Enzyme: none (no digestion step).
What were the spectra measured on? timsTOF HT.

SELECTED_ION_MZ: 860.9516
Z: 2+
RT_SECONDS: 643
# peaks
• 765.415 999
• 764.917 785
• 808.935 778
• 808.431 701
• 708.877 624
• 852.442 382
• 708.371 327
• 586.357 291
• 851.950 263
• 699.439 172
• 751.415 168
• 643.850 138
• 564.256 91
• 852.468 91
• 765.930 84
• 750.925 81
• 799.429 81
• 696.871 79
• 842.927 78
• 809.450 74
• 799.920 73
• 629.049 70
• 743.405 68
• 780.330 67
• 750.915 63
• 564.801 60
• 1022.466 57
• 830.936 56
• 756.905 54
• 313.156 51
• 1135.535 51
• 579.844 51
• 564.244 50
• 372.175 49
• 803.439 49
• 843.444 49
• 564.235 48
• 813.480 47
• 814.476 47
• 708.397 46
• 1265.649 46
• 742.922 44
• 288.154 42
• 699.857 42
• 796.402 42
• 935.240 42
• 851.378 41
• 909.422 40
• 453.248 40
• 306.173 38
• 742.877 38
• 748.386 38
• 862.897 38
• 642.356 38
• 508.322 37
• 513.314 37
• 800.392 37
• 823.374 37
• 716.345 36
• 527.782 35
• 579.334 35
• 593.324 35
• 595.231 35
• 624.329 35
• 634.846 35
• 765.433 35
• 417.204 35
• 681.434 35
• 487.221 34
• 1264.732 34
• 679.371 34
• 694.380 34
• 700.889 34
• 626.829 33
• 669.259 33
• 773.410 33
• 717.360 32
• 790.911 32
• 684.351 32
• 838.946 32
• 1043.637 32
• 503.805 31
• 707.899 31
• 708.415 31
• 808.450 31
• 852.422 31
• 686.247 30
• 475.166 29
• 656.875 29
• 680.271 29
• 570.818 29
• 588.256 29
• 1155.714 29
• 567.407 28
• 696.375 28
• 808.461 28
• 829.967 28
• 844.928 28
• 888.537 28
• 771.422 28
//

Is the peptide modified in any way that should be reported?
Nope.

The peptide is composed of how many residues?
The peptide has 15 residues.

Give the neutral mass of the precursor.
(m/z − 1.00728) × 2 = 1719.889 Da.

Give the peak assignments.
* 564.256 = y5
* 780.330 = y7 +TD
* 1022.466 = y9 +NK
* 1135.535 = y10 +L
* 696.375 = y12++ +KK
* 803.439 = y14++ +TL
* 586.357 = b5
* 699.439 = b6 +L
* 813.480 = b7 +N
* 579.334 = b10++ +KTD
* 643.850 = b11++ +E
* 708.371 = b12++ +E
* 764.917 = b13++ +I
* 808.431 = b14++ +S
* 288.154 = y3-H2O
* 417.204 = y4-H2O
* 681.434 = b6-H2O
* 570.818 = b10-NH3++
* 634.846 = b11-H2O++
* 699.857 = b12-NH3++
* 799.429 = b14-H2O++
* 799.920 = b14-NH3++
* 851.950 = precursor-H2O++
* 852.442 = precursor-NH3++
* 372.175 = int. EEI
* 475.166 = int. TDEE
* 765.415 = b13++ isotope
* 808.935 = b14++ isotope
* 814.476 = b7 isotope

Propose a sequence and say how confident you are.
DTLKKLNKTDEEISS
P(correct): 99%